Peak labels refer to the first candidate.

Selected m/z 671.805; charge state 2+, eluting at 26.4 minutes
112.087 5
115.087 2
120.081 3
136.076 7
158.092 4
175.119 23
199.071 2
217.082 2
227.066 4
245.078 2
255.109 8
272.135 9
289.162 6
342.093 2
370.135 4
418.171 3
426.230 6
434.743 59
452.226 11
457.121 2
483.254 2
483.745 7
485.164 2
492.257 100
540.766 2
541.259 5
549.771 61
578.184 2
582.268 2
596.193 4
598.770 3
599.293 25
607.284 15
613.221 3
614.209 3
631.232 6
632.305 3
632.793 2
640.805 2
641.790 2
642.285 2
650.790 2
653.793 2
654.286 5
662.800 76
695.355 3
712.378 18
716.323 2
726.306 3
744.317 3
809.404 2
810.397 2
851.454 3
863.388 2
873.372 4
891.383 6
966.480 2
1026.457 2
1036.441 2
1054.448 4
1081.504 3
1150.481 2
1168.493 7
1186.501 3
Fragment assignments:
| m/z | ion |
|---|---|
| 112.087 | immonium R-NH3 |
| 120.081 | immonium F |
| 136.076 | immonium Y |
| 158.092 | y1-NH3 |
| 175.119 | y1 |
| 217.082 | a2 |
| 227.066 | b2-H2O |
| 245.078 | b2 |
| 272.135 | y2-NH3 |
| 289.162 | y2 |
| 342.093 | b3-H2O |
| 426.230 | y6-NH3++ |
| 434.743 | y6++ |
| 452.226 | y3 |
| 457.121 | b4-H2O |
| 483.254 | y7-H2O++ |
| 483.745 | y7-NH3++ |
| 492.257 | y7++ |
| 540.766 | y8-H2O++ |
| 541.259 | y8-NH3++ |
| 549.771 | y8++ |
| 582.268 | y4-NH3 |
| 598.770 | y9-NH3++ |
| 599.293 | y4 |
| 607.284 | y9++ |
| 613.221 | b5-H2O |
| 614.209 | b5-NH3 |
| 631.232 | b5 |
| 662.800 | precursor-H2O++ |
| 695.355 | y5-NH3 |
| 712.378 | y5 |
| 716.323 | a6 |
| 726.306 | b6-H2O |
| 744.317 | b6 |
| 851.454 | y6-NH3 |
| 863.388 | a7 |
| 873.372 | b7-H2O |
| 891.383 | b7 |
| 966.480 | y7-NH3 |
| 1026.457 | a8 |
| 1036.441 | b8-H2O |
| 1054.448 | b8 |
| 1081.504 | y8-NH3 |
| 1150.481 | b9-H2O |
| 1168.493 | b9 |
Assignment: EDDDRIFYNR
Reliability: confident, 99%
PTMs: none
Order not fixed by the main ion series: none

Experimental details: Experimental condition: run type: standard. Which fragmentation method? HCD. No biological sample was used; the peptides were synthesised.